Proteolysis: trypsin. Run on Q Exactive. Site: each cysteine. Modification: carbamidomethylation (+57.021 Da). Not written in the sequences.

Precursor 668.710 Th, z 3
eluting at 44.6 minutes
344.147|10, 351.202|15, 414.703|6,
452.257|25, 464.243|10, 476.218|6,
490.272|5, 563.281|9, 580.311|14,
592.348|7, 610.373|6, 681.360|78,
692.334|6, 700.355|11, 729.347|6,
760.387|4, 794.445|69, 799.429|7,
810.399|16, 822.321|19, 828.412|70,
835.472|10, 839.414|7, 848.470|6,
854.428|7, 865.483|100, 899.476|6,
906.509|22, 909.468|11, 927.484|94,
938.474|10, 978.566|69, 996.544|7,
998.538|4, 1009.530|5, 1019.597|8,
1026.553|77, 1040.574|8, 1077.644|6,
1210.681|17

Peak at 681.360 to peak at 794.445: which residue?
Observed 113.085, residue mass 113.084, matched to leucine or isoleucine (L/I).

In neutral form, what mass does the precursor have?
With 1.00728 as the proton mass, (m/z − 1.00728) × 3 = 2003.108 Da.

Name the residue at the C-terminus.
K = lysine.

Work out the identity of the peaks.
344.147 = b3+, 351.202 = y3+, 452.257 = y4+, 464.243 = b8++, 563.281 = y5-NH3+, 580.311 = y5+, 681.360 = y6+, 700.355 = b6+, 794.445 = y7+, 810.399 = b7-H2O+, 828.412 = b7+, 865.483 = y8+, 909.468 = b8-H2O+, 927.484 = b8+, 978.566 = y9+, 1009.530 = b9-NH3+, 1026.553 = b9+, 1077.644 = y10+, 1210.681 = b11+

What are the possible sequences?
VDELDKQVVIAITQTFGK 0.99

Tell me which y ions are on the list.
y3, y4, y5, y6, y7, y8, y9 and y10.

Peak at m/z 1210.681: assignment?
Assignment for m/z 1210.681: b11+, i.e. the first 11 residues (VDELDKQVVIA), charge 1+.

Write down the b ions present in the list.
b3, b6, b7, b8, b9 and b11.

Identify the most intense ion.
Assignment for m/z 865.483: y8+, i.e. the last 8 residues (AITQTFGK), charge 1+.